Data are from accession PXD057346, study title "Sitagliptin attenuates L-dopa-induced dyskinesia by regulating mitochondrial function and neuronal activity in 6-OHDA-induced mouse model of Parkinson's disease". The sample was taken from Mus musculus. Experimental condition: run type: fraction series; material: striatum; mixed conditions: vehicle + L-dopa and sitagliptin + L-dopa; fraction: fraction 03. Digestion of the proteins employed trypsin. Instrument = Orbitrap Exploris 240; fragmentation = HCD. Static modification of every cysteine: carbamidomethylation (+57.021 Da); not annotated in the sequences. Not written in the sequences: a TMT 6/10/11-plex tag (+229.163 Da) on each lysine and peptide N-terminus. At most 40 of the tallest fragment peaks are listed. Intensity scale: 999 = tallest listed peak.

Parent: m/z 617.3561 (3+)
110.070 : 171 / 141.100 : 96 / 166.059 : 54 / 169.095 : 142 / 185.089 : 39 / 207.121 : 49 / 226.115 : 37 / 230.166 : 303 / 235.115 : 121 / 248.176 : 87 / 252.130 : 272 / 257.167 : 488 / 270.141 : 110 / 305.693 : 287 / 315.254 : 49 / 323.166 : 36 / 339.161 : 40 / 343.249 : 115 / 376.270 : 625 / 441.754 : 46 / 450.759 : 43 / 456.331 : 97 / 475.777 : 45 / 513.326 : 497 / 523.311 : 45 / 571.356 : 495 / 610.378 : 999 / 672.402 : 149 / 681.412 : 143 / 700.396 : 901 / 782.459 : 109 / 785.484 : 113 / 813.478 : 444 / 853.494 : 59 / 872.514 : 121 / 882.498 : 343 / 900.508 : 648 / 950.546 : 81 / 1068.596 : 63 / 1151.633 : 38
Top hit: LLDELSPATAPHK
Confidence in the match: 0.99
Also possible: none found
Modifications: only the fixed ones
Formula: C78[13C]8H142N18[15N]2O24
Calculated mass: 1849.0715 Da
Error: -13.5 ppm
Matched intensity: 96%
Cleavages seen: 12 of 12
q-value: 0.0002
Protein: Ferrochelatase, mitochondrial (Fech, P22315)
Location: 145-157
Order taken from the database: none
Peak annotations:
m/z 376.270: y1 +K
m/z 513.326: y2 +H
m/z 257.167: y2^2
m/z 610.378: y3 +P
m/z 305.693: y3^2
m/z 681.412: y4 +A
m/z 782.459: y5 +T
m/z 853.494: y6 +A
m/z 950.546: y7 +P
m/z 475.777: y7^2
m/z 343.249: b1 +L
m/z 456.331: b2 +L
m/z 571.356: b3 +D
m/z 700.396: b4 +E
m/z 813.478: b5 +L
m/z 900.508: b6 +S
m/z 1068.596: b8 +PA
m/z 882.498: b6-H2O
m/z 1151.633: b9-H2O
m/z 315.254: a1
m/z 672.402: a4
m/z 785.484: a5
m/z 872.514: a6
m/z 141.100: int(PA-CO)
m/z 169.095: int(PA)
m/z 185.089: int(SP)
m/z 207.121: int(PH-CO)
m/z 235.115: int(PH)
m/z 252.130: int(PAT-H2O)
m/z 270.141: int(PAT)
m/z 110.070: imm(H)
m/z 230.166: cleaved tag